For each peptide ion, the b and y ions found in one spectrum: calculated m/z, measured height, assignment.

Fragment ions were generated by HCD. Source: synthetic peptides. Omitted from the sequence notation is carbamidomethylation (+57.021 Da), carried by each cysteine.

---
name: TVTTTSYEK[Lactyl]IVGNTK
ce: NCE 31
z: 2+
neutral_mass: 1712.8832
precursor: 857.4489
masses: [147.11,201.12,248.16,302.17,362.20,403.22,419.22,518.29,542.26,562.30,591.30,605.82,631.38,656.34,706.87,754.36,757.39,831.49,883.40,960.54,1083.52,1123.60,1210.63,1295.67,1311.68,1412.73,1513.77]
heights: [141,999,259,253,144,79,973,728,9,12,5,21,331,20,12,6,27,265,16,302,4,408,494,87,300,191,273]
ion: ["y(1)","b(2)","y(2)","b(3)","y(3)","b(4)","y(4)","y(5)","b(9)²⁺","y(9)²⁺","b(6)","y(10)²⁺","y(6)","y(11)²⁺","y(12)²⁺","b(7)","y(13)²⁺","y(7)","b(8)","y(8)","b(9)","y(9)","y(10)","b(11)","y(11)","y(12)","y(13)"]

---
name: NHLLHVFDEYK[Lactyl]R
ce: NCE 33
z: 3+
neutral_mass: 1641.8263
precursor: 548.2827
masses: [175.12,252.11,269.65,308.17,357.71,365.19,375.24,465.22,478.28,488.75,538.30,553.27,583.29,615.34,639.83,667.34,696.37,714.40,764.90,782.37,929.44,1028.50,1165.56]
heights: [192,251,9,448,62,216,51,36,215,33,193,33,133,293,21,368,46,41,12,643,999,249,30]
ion: ["y(1)","b(2)","y(3)²⁺","b(5)²⁺","b(6)²⁺","b(3)","y(2)","y(6)²⁺","b(4)","b(8)²⁺","y(3)","b(9)²⁺","y(8)²⁺","b(5)","y(9)²⁺","y(4)","y(10)²⁺","b(6)","y(11)²⁺","y(5)","y(6)","y(7)","y(8)"]

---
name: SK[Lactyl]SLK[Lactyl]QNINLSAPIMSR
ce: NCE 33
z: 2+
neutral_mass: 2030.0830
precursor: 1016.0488
masses: [175.12,262.15,288.16,375.19,393.19,488.27,506.28,603.33,674.37,688.39,761.40,816.45,874.48,930.49,988.52,1043.57,1101.61,1215.65,1270.70,1343.71,1525.82,1543.83,1656.91,1743.94]
heights: [230,148,439,447,181,75,39,999,350,71,683,56,300,36,931,60,378,801,28,925,30,473,102,265]
ion: ["y(1)","y(2)","b(2)","b(3)","y(3)","b(4)","y(4)","y(5)","y(6)","b(5)","y(7)","b(6)","y(8)","b(7)","y(9)","b(8)","y(10)","y(11)","b(10)","y(12)","b(13)","y(13)","y(14)","y(15)"]

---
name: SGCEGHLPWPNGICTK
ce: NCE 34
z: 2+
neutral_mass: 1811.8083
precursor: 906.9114
masses: [147.11,248.16,408.19,578.30,618.27,628.21,692.34,741.30,789.39,975.47,1024.43,1072.52,1185.61]
heights: [260,62,395,96,123,608,74,679,999,198,196,822,199]
ion: ["y(1)","y(2)","y(3)","y(5)","b(11)²⁺","b(6)","y(6)","b(7)","y(7)","y(8)","b(9)","y(9)","y(10)"]

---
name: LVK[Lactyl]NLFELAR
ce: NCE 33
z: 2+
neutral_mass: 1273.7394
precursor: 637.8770
masses: [175.12,213.16,246.16,359.24,413.28,488.28,527.32,531.80,581.33,635.35,640.40,748.44,862.48,1062.59,1161.66]
heights: [140,146,85,132,119,144,35,83,12,410,14,360,898,999,73]
ion: ["y(1)","b(2)","y(2)","y(3)","b(3)","y(4)","b(4)","y(8)²⁺","y(9)²⁺","y(5)","b(5)","y(6)","y(7)","y(8)","y(9)"]